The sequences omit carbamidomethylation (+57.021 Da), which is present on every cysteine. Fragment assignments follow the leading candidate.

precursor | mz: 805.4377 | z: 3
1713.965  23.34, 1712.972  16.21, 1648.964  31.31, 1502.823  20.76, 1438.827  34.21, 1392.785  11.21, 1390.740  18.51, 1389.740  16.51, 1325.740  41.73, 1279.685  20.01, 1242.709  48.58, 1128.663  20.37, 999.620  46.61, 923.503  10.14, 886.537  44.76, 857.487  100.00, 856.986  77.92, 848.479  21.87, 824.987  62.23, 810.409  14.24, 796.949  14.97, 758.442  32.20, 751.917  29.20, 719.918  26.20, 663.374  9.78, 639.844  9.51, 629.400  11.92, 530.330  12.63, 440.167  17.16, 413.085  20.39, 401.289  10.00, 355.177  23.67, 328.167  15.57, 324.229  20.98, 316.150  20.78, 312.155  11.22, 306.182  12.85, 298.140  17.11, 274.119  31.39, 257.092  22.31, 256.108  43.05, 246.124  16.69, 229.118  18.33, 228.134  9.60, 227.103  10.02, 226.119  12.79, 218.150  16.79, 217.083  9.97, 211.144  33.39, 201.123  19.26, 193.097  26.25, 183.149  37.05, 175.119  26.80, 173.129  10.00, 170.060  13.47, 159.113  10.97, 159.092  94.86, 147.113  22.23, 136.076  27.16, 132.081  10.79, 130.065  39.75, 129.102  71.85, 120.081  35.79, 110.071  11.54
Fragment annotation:
159.092 → imm. W
175.119 → y1
246.124 → a2
256.108 → b2-H2O
274.119 → b2
298.140 → internal-SVE-H2O
316.150 → internal-SVE
324.229 → internal-LPI
355.177 → b3-H2O
401.289 → y3
530.330 → y4
629.400 → y5
719.918 → y12-CH4SO 2+
751.917 → y12 2+
758.442 → y6
824.987 → y14-CH4SO 2+
848.479 → y14-NH3 2+
856.986 → y14 2+
857.487 → y14 2+ iso1
886.537 → y7
999.620 → y8
1128.663 → y9
1242.709 → y10
1325.740 → y11-CH4SO
1389.740 → y11
1390.740 → y11 iso1
1438.827 → y12-CH4SO
1502.823 → y12
1648.964 → y14-CH4SO
1712.972 → y14
1713.965 → y14 iso1
Rank 1: WSVESLPILM(ox)NEIKEVEIIR
Assignment confidence: secure, 99%
Mods: oxidation on M10; Theoretical neutral mass: 2413.2927 Da; Matched intensity: 62%; Residues the ladder does not order: W1-S2, V3-L6, P7-I8

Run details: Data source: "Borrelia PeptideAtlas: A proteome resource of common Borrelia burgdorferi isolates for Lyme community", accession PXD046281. The origin of the sample is Borreliella burgdorferi. Experimental condition: run type: fraction series; strain: B31-5A4; extract: total proteome, high pH reversed-phase fractionation; fraction: fraction 8.